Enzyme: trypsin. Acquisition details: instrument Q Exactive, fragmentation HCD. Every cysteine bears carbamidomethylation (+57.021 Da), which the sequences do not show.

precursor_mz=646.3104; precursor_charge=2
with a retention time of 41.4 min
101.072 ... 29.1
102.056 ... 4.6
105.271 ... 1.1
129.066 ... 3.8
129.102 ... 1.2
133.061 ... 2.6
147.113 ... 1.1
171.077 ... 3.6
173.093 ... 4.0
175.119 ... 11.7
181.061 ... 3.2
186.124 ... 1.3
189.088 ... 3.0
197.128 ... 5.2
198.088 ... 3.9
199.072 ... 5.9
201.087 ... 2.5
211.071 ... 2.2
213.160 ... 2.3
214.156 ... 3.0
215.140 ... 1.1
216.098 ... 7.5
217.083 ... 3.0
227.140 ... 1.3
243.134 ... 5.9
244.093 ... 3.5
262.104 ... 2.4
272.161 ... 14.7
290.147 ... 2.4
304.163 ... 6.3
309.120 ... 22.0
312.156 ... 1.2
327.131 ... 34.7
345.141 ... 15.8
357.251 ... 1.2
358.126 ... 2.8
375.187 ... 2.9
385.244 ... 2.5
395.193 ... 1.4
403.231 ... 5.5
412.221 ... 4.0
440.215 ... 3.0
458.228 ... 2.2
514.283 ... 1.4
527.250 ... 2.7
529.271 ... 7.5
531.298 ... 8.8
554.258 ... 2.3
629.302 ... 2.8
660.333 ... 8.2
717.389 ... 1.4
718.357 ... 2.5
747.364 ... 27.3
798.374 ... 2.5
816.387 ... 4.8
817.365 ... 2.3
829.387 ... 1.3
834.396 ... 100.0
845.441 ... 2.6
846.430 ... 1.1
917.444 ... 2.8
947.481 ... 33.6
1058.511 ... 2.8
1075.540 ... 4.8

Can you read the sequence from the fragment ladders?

Precursor (2+) at m/z 646.3104: neutral mass 1290.606 Da.

y ladder, read from the C-terminal end, beginning with water plus a proton (19.018):
y1 175.119: +156.101 = R
y2 304.163: +129.044 = E
y3 403.231: +99.068 = V
y5 660.333: +257.102 = a gap that fits A + W, or C(+57.02) + P, or E + Q (order open)
y6 747.364: +87.031 = S
y7 834.396: +87.032 = S
y8 947.481: +113.085 = L/I
y9 1075.540: +128.059 = Q
Between the last y ion and the whole peptide (MH+): 216.07 = a gap that fits D + T, or E + S (order open)

b ladder from the N-terminus, baseline proton = 1.007:
b2 217.083: +216.076 = a gap that fits D + T, or E + S (order open)
b3 345.141: +128.058 = Q
b4 458.228: +113.087 = L/I

Sequence with mass gaps: [216.076 Da]QLSS[257.102 Da]VER. L stands for leucine or isoleucine, which have the same mass.

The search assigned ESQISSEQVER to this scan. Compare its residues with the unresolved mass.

216.076: ES, 216.075 by calculation
257.102: EQ, 257.101 by calculation
Calculated mass 1290.605 Da; observed 1290.606 Da.

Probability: 0.99
Identified fragments: 175.12 -> y1; 304.16 -> y2; 403.23 -> y3; 660.33 -> y5; 747.36 -> y6; 834.40 -> y7; 947.48 -> y8; 1075.54 -> y9; 217.08 -> b2; 345.14 -> b3; 458.23 -> b4; 816.39 -> y7-H2O; 817.37 -> y7-NH3; 1058.51 -> y9-NH3; 529.27 -> y9-H2O^2; 199.07 -> b2-H2O; 327.13 -> b3-H2O; 440.22 -> b4-H2O; 527.25 -> b5-H2O; 102.06 -> a1; 189.09 -> a2; 198.09 -> int SQ-H2O; 216.10 -> int SQ; 101.07 -> imm(Q)